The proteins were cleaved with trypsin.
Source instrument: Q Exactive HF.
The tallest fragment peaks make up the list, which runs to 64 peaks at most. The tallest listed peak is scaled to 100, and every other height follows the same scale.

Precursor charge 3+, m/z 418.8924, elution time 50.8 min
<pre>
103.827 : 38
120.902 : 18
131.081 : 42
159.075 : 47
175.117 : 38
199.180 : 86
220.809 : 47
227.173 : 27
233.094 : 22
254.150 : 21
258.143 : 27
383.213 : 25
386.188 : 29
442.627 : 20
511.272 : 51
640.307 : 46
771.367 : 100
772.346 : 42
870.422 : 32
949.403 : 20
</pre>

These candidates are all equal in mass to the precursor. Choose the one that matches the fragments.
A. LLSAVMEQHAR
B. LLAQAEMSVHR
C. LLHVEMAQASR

Answer: A

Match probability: 0.99
Assigned peaks: 175.117 y1, 383.213 y3, 511.272 y4, 640.307 y5, 771.367 y6, 386.188 y6 2+, 870.422 y7, 227.173 b2, 199.180 a2, 131.081 int SA-CO, 159.075 int SA, 258.143 int SAV